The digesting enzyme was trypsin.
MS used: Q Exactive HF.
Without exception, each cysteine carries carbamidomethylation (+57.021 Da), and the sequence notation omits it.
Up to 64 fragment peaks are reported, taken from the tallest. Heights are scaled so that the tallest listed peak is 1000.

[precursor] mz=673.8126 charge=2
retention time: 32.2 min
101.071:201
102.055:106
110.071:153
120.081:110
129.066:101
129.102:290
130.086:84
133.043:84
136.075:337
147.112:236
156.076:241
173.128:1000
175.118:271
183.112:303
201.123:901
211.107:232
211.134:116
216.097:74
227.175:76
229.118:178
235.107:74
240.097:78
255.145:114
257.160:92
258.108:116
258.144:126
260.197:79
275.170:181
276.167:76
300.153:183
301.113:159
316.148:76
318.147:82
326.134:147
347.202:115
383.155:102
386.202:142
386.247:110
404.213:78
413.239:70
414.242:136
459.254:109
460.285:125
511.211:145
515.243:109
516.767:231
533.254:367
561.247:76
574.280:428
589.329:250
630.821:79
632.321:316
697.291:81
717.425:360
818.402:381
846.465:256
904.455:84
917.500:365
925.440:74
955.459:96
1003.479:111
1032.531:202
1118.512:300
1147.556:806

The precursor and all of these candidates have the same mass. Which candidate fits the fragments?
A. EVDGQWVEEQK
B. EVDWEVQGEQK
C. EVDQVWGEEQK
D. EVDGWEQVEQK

A, which is EVDGQWVEEQK.

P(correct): 99%
Matched peaks: 101.071: imm(Q) | 102.055: a_1 | 129.102: y_1-H2O | 130.086: y_1-NH3 | 147.112: y_1 | 201.123: a_2 | 211.107: b_2-H2O | 229.118: b_2 | 257.160: y_2-H2O | 258.144: y_2-NH3 | 275.170: y_2 | 301.113: internal DGQ | 316.148: a_3 | 326.134: b_3-H2O | 383.155: b_4-H2O | 386.202: y_3-H2O | 404.213: y_3 | 511.211: b_5-H2O | 515.243: y_4-H2O | 533.254: y_4 | 632.321: y_5 | 697.291: b_6-H2O | 818.402: y_6 | 1003.479: y_8 | 1118.512: y_9